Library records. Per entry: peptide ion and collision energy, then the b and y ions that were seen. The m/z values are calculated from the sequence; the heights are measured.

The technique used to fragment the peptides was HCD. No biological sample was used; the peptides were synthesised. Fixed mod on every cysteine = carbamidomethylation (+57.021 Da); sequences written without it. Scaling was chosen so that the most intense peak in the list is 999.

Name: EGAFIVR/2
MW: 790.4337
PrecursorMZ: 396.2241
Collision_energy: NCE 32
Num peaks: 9
175.119 436 y1
187.071 100 b2
258.108 28 b3
267.674 75 y4(2+)
274.187 974 y2
387.271 999 y3
534.340 565 y4
605.377 178 y5
662.398 128 y6

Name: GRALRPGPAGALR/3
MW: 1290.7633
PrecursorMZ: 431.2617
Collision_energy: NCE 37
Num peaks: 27
175.119 936 y1
214.130 187 b2
277.680 286 b5(2+)
285.167 151 b3
288.203 58 y2
292.679 278 y6(2+)
321.190 15 y7(2+)
354.717 92 b7(2+)
359.240 54 y3
369.716 159 y8(2+)
398.251 340 b4
403.243 14 b8(2+)
416.262 677 y4
438.762 45 b9(2+)
447.767 141 y9(2+)
467.272 472 b10(2+)
487.299 791 y5
502.791 647 b11(2+)
504.309 286 y10(2+)
539.828 999 y11(2+)
554.352 26 b5
559.333 121 b12(2+)
584.352 679 y6
641.373 590 y7
738.426 740 y8
933.538 16 b10
1004.575 24 b11

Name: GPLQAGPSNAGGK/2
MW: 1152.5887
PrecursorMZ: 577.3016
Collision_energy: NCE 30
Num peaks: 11
147.113 215 y1
155.081 483 b2
204.134 231 y2
261.156 173 y3
268.166 259 b3
396.224 115 b4
467.261 228 b5
630.321 328 y7
687.342 976 y8
758.379 999 y9
886.438 316 y10

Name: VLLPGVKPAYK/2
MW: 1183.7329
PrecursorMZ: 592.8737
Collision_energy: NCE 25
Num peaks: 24
147.113 28 y1
213.160 650 b2
310.176 10 y2
326.244 166 b3
353.218 2 y6(2+)
381.213 1 y3
381.729 9 y7(2+)
423.297 6 b4
430.255 999 y8(2+)
478.266 61 y4
480.318 4 b5
486.797 482 y9(2+)
519.821 1 b10(2+)
543.340 39 y10(2+)
579.386 13 b6
606.361 25 y5
705.429 10 y6
707.481 3 b7
762.451 42 y7
859.504 735 y8
875.571 3 b9
972.588 68 y9
1038.635 10 b10
1085.672 3 y10

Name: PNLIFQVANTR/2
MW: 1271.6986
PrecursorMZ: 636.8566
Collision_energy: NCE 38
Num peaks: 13
175.119 100 y1
212.103 999 b2
276.167 37 y2
325.187 592 b3
390.210 39 y3
438.271 43 b4
461.247 133 y4
560.315 157 y5
688.374 230 y6
835.442 833 y7
948.526 333 y8
1061.610 184 y9
1175.653 112 y10